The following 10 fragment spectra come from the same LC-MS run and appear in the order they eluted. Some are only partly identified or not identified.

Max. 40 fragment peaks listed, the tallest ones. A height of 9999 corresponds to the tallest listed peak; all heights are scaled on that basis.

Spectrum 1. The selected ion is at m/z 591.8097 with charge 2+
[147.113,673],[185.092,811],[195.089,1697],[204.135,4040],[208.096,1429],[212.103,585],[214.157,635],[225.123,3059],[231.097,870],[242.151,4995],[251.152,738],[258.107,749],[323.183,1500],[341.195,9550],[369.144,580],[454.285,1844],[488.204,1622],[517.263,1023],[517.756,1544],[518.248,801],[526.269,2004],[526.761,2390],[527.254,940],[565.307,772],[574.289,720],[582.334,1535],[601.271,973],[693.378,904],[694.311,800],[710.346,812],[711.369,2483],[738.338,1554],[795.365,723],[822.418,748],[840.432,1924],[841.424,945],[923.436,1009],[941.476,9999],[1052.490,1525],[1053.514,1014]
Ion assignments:
mz,ion
147.113,y1
195.089,int. HG
204.135,y2
214.157,a2
225.123,b2-NH3
231.097,int. TE
242.151,b2
251.152,int. IH
323.183,y3-H2O
341.195,y3
454.285,y4
488.204,int. QTEE
526.269,y9-H2O^2
526.761,y9-NH3^2
565.307,y5-NH3
582.334,y5
601.271,b5
693.378,y6-H2O
711.369,y6
822.418,y7-H2O
840.432,y7
941.476,y8
1052.490,y9-NH3
Top candidate: IQTEEQIHGK [0.99]
Explained intensity: 78% | Neutral mass: 1181.605 Da | Residues the ladder does not order: I1-Q2

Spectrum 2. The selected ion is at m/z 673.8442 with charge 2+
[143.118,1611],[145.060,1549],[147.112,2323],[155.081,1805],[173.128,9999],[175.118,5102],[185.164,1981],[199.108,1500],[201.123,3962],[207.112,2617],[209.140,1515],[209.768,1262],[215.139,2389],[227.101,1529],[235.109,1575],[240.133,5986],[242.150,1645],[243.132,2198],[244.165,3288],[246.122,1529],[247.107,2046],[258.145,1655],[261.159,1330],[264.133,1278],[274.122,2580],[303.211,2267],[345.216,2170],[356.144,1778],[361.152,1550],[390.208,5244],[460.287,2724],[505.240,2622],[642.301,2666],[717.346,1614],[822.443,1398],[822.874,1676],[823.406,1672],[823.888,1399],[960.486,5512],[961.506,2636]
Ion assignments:
mz,ion
145.060,b2
147.112,y1
240.133,b3-H2O
244.165,y2
258.145,b3
345.216,y3
356.144,int. EPE
717.346,int. PEEFLT
960.486,y8
Top candidate: GSIEPEEFLTPK [0.99]
Explained intensity: 26% | Neutral mass: 1345.674 Da | Residues the ladder does not order: G1-S2, P5-L9

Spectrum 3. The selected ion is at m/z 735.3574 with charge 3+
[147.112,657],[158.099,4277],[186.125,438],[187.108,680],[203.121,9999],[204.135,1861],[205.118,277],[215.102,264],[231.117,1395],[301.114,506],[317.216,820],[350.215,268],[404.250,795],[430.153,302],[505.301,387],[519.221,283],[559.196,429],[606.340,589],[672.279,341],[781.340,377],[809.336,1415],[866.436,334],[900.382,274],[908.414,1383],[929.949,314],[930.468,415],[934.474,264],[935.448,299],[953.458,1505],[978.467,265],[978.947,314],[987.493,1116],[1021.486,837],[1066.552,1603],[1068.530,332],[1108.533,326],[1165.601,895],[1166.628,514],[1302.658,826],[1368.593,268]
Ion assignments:
mz,ion
147.112,y1
186.125,y2-H2O
187.108,y2-NH3
203.121,a2
204.135,y2
215.102,int. VN[Deamidated]
231.117,b2
301.114,int. N[Deamidated]GQ
317.216,y3
350.215,int. LHV
404.250,y4
430.153,int. N[Deamidated]GQE
505.301,y5
606.340,y6
866.436,y8
929.949,y17^2
935.448,y9-H2O
953.458,y9
978.467,y18-H2O^2
978.947,y18-NH3^2
987.493,y18^2
1066.552,y10
1165.601,y11
1302.658,y12
Top candidate: MVN[Deamidated]GQEELHVISMETTSIGK [0.75]; MVNGQ[Deamidated]EELHVISMETTSIGK [0.20]
Neutral mass: 2203.050 Da

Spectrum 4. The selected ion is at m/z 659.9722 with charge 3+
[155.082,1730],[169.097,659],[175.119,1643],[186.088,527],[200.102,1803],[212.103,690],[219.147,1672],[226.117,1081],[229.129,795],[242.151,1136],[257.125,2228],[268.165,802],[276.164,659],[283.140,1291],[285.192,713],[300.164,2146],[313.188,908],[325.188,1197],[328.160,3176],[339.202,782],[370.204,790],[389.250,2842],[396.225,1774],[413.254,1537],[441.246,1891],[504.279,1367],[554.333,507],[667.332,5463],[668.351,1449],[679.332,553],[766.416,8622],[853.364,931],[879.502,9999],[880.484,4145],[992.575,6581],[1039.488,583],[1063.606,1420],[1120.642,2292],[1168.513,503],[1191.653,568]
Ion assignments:
mz,ion
175.119,y1
219.147,a2
229.129,b2-H2O
679.332,b6
853.364,y6
1039.488,y8
1168.513,y9
Top candidate: FVYTPAMESVC[Propionamide]GYFHR [0.40]
Neutral mass: 1976.895 Da

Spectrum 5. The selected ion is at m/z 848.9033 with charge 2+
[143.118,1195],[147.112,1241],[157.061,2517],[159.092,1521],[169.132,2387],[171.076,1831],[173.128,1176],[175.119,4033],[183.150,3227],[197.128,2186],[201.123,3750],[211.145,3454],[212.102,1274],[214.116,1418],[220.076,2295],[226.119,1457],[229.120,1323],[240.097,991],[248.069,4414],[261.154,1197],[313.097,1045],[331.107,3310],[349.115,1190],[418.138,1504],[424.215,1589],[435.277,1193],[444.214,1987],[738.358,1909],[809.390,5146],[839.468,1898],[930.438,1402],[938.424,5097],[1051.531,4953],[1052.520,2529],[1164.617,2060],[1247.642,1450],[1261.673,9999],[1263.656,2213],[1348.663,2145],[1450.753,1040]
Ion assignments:
mz,ion
175.119,y1
183.150,int. PL-CO
211.145,int. PL
220.076,a2
248.069,b2
331.107,b3-H2O
349.115,b3
418.138,b4-H2O
435.277,y3
738.358,y5
809.390,y6
938.424,y7
1051.531,y8
1164.617,y9
1261.673,y10
Top candidate: C[Carbamidomethyl]STSPLLEAC[Carbamidomethyl]E[Methyl]FLR [0.90]
Explained intensity: 56% | Neutral mass: 1695.792 Da | Residues the ladder does not order: C1-S2, C10-E11, F12-L13

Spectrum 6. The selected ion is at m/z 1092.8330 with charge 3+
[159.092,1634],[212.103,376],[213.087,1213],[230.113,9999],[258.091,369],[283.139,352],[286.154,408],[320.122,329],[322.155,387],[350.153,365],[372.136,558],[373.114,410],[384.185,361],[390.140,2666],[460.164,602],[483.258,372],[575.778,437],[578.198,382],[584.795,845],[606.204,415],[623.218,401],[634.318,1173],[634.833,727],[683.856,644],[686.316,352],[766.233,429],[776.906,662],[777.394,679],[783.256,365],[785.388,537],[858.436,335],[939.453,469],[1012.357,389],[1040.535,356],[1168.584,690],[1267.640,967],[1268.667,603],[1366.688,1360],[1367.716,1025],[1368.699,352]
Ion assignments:
mz,ion
159.092,Imm-W
212.103,y2-H2O
213.087,y2-NH3
230.113,y2
258.091,int. C[Carbamidomethyl]P
283.139,int. PNA
286.154,int. VW
373.114,y3-NH3
384.185,b4
390.140,y3
483.258,b5
575.778,b11-H2O^2
584.795,b11^2
634.318,b12^2
683.856,b13^2
776.906,b14^2
858.436,b15^2
939.453,b9
1012.357,y9
1040.535,b10
1168.584,b11
1267.640,b12
1366.688,b13
Top candidate: TPNAVVGHYTQVVWYSSYLVGC[Carbamidomethyl]GNAYC[Carbamidomethyl]PN [0.90]
Explained intensity: 76% | Neutral mass: 3275.477 Da | Residues the ladder does not order: T1-A4, V6-Y9, S16-V20, G21-Y26, P28-N29

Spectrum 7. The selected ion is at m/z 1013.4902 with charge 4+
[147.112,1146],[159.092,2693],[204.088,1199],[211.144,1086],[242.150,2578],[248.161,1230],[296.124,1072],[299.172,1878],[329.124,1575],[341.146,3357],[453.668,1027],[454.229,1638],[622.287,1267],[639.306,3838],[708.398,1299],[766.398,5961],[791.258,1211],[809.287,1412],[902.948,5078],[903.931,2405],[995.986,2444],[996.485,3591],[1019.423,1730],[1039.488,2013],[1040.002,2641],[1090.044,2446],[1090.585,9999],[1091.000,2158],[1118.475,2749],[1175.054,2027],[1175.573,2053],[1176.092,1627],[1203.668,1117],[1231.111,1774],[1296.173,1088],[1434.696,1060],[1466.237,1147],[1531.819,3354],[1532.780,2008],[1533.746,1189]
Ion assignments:
mz,ion
147.112,y1
159.092,Imm-W
211.144,int. PL
242.150,int. LQ
248.161,y2
299.172,int. LQG
329.124,int. PC[Carbamidomethyl]A
708.398,y6
766.398,y13^2
902.948,y16^2
995.986,y17^2
996.485,y17^2 13C
1039.488,y18^2
1090.585,y9
1203.668,y10
Top candidate: TC[Carbamidomethyl]SGDSGGPLVC[Carbamidomethyl]NGVLQGITSWGSEPC[Carbamidomethyl]ALPERPSLYTK [0.90]
Explained intensity: 48% | Neutral mass: 4049.932 Da | Residues the ladder does not order: T1-T20, G23-E25, P26-A28, P30-R32, P33-Y36

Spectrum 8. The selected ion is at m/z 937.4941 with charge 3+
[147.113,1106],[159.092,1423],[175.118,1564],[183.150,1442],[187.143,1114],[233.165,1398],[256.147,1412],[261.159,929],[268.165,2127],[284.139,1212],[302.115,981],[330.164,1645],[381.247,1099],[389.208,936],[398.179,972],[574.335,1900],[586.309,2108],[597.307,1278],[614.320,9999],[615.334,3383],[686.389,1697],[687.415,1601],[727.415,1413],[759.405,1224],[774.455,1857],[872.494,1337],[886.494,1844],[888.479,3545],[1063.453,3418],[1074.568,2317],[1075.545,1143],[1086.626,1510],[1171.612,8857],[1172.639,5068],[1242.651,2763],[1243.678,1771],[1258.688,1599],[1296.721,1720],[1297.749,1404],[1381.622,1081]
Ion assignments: nothing assigned
Top candidate: no peptide assigned
Neutral mass: 2809.460 Da

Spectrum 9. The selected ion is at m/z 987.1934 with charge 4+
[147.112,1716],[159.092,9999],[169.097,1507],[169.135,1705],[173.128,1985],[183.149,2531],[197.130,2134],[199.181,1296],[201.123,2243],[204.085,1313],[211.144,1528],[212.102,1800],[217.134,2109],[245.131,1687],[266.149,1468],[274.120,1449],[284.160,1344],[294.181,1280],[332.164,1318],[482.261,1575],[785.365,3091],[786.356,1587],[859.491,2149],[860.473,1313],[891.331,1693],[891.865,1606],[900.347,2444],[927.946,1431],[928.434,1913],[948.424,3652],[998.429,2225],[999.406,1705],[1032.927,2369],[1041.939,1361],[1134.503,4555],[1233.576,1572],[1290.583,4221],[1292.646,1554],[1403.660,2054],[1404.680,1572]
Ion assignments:
mz,ion
147.112,y1
159.092,Imm-W
169.135,int. PV-CO
183.149,a2
197.130,int. PV
211.144,b2
212.102,int. PN
266.149,int. PVS-H2O
274.120,int. SW
284.160,int. PVS
294.181,y2
482.261,y4
785.365,y7
891.865,b15-NH3^2
900.347,b15^2
948.424,y8
998.429,b17^2
1032.927,b18-H2O^2
1041.939,b18^2
1134.503,y9
1233.576,y10
1290.583,y11
1403.660,y12
Top candidate: LPNTFC[Carbamidomethyl]GENMHM[Oxidation]TSYPVSWSSVIGVWYSESTSFK via the M+1 peak [0.35]; LPNTFC[Carbamidomethyl]GENM[Oxidation]HMTSYPVSWSSVIGVWYSESTSFK via the M+1 peak [0.35]; LPN[Deamidated]TFC[Carbamidomethyl]GENM[Oxidation]HMTSYPVSWSSVIGVWYSESTSFK [0.05]; LPNTFC[Carbamidomethyl]GEN[Deamidated]M[Oxidation]HMTSYPVSWSSVIGVWYSESTSFK [0.05]
Neutral mass: 3944.744 Da (M+1 peak)

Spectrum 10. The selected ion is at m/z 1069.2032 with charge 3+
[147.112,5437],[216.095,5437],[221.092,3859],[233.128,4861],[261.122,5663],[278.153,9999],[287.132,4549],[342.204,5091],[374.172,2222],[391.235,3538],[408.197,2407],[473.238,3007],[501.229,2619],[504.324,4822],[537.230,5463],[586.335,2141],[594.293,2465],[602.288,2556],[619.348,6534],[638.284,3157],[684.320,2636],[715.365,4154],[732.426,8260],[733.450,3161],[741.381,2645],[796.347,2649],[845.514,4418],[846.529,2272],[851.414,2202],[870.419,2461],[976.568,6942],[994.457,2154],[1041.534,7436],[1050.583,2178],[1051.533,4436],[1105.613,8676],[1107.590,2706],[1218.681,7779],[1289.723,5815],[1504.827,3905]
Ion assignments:
mz,ion
147.112,y1
216.095,int. TN
221.092,b2
261.122,y2-NH3
278.153,y2
287.132,int. SQA
342.204,int. LLD
374.172,int. IEM
391.235,y3
473.238,int. MLLD
504.324,y4
537.230,int. PYFE
594.293,b5
619.348,y5
638.284,int. PYFET
732.426,y6
845.514,y7
870.419,b7
976.568,y8
1105.613,y9
1218.681,y10
1289.723,y11
1504.827,y13
Top candidate: YGIPYFETSAAN[Deamidated]GTNISQAIEMLLDLIMK via the M+1 peak [0.60]; YGIPYFETSAANGTNISQAIEMLLDLIMK via the M+2 peak [0.15]; YGIPYFETSAANGTN[Deamidated]ISQAIEMLLDLIMK via the M+1 peak [0.10]
Neutral mass: 3204.588 Da (M+1 peak)

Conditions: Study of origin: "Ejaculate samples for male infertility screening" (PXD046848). The sample originates from Homo sapiens. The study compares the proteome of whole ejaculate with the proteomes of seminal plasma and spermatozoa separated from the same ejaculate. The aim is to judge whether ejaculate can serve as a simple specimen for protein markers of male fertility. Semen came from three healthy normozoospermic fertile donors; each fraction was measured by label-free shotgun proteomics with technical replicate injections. Recorded for this sample: material: whole ejaculate; clinical group: healthy normozoospermic fertile. The protease used was trypsin. These spectra were measured on Q Exactive HF.